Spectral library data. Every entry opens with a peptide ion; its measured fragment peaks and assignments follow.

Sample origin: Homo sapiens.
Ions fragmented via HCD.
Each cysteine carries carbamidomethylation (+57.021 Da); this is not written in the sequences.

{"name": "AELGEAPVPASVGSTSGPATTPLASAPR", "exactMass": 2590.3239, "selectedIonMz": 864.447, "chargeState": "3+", "peak_list": [[197.128, 0.128, "int PV"], [201.086, 0.315, "b2"], [226.118, 0.135, "int GPA"], [258.109, 0.175, "int GEA"], [356.210, 0.134, "y7(2+)"], [371.192, 0.290, "b4"], [385.149, 0.142], [430.239, 0.215, "y4"], [455.214, 0.156], [475.162, 0.131], [482.218, 0.143, "b5-H2O"], [500.235, 0.172, "b5"], [529.282, 0.223], [541.303, 0.189, "y11(2+)"], [554.273, 0.135], [571.266, 0.251, "b6"], [621.392, 0.202], [668.319, 0.145, "b7"], [674.360, 0.252], [711.415, 1.000, "y7"], [767.391, 0.506, "b8"], [812.457, 0.565, "y8"], [886.436, 0.324], [887.429, 0.368], [894.959, 0.124], [895.465, 0.177], [912.974, 0.405, "y20(2+)"], [913.494, 0.744], [1009.994, 0.143], [1046.514, 0.128], [1081.596, 0.938, "y11"], [1121.575, 0.135, "b12"], [1131.597, 0.156], [1138.619, 0.592, "y12"], [1145.523, 0.175], [1171.594, 0.133], [1225.652, 0.354, "y13"], [1341.643, 0.193], [1470.757, 0.193, "y16"], [1471.729, 0.128]]}
Match probability: 99%

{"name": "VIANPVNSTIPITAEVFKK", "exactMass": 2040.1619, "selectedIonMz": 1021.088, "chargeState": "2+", "peak_list": [[169.133, 0.099, "int PV-CO"], [185.164, 0.225, "a2"], [186.087, 0.065, "int AN"], [197.128, 0.079, "int PV"], [213.159, 0.288, "b2"], [284.196, 0.141, "b3"], [299.170, 0.055, "int IAN"], [311.170, 0.226, "int NPV"], [353.217, 0.081], [398.199, 0.059, "int PVNS"], [398.244, 0.177], [422.276, 0.088, "y3"], [478.263, 0.060, "b5-NH3"], [481.237, 0.107], [495.290, 0.074, "b5"], [512.271, 0.110, "int PITAE"], [521.345, 0.094, "y4"], [577.334, 0.059, "b6-NH3"], [594.336, 0.118], [611.338, 0.112, "int PITAEV"], [708.385, 0.057], [758.406, 0.085], [822.469, 0.289, "y7"], [879.496, 0.067, "y16(2+)"], [886.501, 0.072], [915.003, 0.066, "y17(2+)"], [944.416, 0.097], [991.552, 0.057, "b10-H2O"], [1012.578, 0.061, "precursor-NH3(2+)"], [1014.523, 0.073], [1023.045, 0.061], [1032.605, 1.000, "y9"], [1057.497, 0.061], [1145.696, 0.147, "y10"], [1246.736, 0.176, "y11"], [1333.769, 0.222, "y12"], [1447.810, 0.311, "y13"], [1546.877, 0.080, "y14"], [1643.934, 0.288, "y15"], [1644.929, 0.382, "y15 iso1"]]}
Match probability: 99%